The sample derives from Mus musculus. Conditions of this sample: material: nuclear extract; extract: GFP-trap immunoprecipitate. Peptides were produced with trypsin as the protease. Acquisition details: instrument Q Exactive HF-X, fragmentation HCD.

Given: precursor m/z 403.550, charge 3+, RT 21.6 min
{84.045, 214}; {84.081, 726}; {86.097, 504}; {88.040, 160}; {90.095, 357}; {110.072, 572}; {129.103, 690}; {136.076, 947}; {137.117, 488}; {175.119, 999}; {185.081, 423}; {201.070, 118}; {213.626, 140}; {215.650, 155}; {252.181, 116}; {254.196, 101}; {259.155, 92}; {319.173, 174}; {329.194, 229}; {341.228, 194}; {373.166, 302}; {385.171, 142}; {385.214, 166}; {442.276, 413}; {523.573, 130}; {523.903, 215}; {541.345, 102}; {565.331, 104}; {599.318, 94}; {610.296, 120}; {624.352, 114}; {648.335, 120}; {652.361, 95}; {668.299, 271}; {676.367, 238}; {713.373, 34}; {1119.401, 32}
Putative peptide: K(+8)ETEGDVTSVK(+8) (confidence 0.80)
Fragment assignments:
| m/z | ion |
|---|---|
| 84.045 | imm(E-H2O) |
| 88.040 | imm(D) |
| 137.117 | y1-H2O |
| 254.196 | y2 |
| 341.228 | y3 |
| 442.276 | y4 |
| 541.345 | y5 |
| 668.299 | b6 |